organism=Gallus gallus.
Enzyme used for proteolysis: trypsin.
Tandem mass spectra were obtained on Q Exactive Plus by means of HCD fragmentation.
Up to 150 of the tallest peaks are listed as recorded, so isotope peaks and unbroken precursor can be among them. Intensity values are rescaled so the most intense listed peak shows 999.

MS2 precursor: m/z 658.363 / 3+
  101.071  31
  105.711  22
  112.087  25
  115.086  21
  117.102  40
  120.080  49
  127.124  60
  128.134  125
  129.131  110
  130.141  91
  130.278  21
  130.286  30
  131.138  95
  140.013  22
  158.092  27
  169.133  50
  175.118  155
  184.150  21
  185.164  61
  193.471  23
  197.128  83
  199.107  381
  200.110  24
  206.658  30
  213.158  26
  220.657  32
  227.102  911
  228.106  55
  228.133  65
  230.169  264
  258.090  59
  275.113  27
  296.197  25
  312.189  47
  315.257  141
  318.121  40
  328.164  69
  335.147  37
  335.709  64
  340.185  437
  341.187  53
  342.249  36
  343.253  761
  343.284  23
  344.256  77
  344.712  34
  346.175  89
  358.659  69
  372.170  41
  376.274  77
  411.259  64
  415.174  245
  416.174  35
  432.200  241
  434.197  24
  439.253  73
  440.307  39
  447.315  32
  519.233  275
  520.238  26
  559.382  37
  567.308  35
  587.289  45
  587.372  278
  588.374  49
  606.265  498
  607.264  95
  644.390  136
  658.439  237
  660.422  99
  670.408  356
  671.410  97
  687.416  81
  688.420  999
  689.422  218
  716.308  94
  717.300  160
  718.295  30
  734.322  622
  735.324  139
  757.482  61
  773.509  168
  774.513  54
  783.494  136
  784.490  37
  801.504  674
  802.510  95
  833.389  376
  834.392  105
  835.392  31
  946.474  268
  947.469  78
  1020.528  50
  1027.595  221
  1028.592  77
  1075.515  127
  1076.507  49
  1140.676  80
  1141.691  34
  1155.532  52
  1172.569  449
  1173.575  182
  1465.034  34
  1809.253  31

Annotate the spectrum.
175.118 [y1] | 335.147 [y2] | 432.200 [y3] | 519.233 [y4] | 606.265 [y5] | 734.322 [y6] | 833.389 [y7] | 946.474 [y8] | 1075.515 [y9] | 1172.569 [y10] | 343.253 [b1] | 440.307 [b2] | 587.372 [b3] | 688.420 [b4] | 801.504 [b5] | 1027.595 [b7] | 1140.676 [b8] | 158.092 [y1-NH3] | 318.121 [y2-NH3] | 415.174 [y3-NH3] | 716.308 [y6-H2O] | 717.300 [y6-NH3] | 358.659 [y6-H2O^2+] | 1155.532 [y10-NH3] | 670.408 [b4-H2O] | 783.494 [b5-H2O] | 315.257 [a1] | 559.382 [a3] | 660.422 [a4] | 773.509 [a5] | 185.164 [int(LV-CO)] | 199.107 [int(PE-CO)] | 213.158 [int(LV)] | 227.102 [int(PE)] | 228.133 [int(VQ)] | 258.090 [int(PC[Carbamidomethyl])] | 312.189 [int(TIP)] | 328.164 [int(PFT-H2O)] | 340.185 [int(IPE)] | 346.175 [int(PFT)] | 439.253 [int(PELV)] | 567.308 [int(PELVQ)] | 101.071 [imm Q] | 112.087 [imm R-NH3] | 120.080 [imm F] | 230.169 [tag ion] | 127.124 [reporter] | 128.134 [reporter] | 129.131 [reporter] | 130.141 [reporter] | 131.138 [reporter] | 200.110 [int(PE-CO) isotope] | 228.106 [int(PE) isotope] | 341.187 [int(IPE) isotope] | 344.256 [b1 isotope] | 416.174 [y3-NH3 isotope] | 520.238 [y4 isotope] | 588.374 [b3 isotope] | 607.264 [y5 isotope] | 671.410 [b4-H2O isotope] | 689.422 [b4 isotope] | 735.324 [y6 isotope] | 774.513 [a5 isotope] | 802.510 [b5 isotope] | 834.392 [y7 isotope] | 835.392 [y7 2nd isotope] | 947.469 [y8 isotope] | 1028.592 [b7 isotope] | 1173.575 [y10 isotope]

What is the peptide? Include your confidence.
- [TMT6plex]-LPFTIPELVQSSPC[Carbamidomethyl]R, 99%

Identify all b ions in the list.
b1, b2, b3, b4, b5, b7 and b8.